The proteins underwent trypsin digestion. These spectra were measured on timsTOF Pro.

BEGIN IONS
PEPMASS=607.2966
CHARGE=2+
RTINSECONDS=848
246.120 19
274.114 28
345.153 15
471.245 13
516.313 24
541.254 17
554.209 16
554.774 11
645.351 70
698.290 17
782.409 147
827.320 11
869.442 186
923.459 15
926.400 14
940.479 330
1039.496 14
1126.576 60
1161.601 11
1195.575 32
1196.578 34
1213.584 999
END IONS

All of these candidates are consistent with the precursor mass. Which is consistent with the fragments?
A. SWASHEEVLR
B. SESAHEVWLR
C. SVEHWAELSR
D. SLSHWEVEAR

The answer is A, SWASHEEVLR. The counts of b and y ions that match are 12 for A, 3 for B, 2 for C and 2 for D.

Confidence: confident
Assigned peaks: 246.12 a2, 274.11 b2, 345.15 b3, 471.25 int(EEVL), 516.31 y4, 554.77 y9-H2O++, 645.35 y5, 698.29 b6, 782.41 y6, 827.32 b7, 869.44 y7, 923.46 y8-NH3, 926.40 b8, 940.48 y8, 1039.50 b9, 1126.58 y9, 1213.58 precursor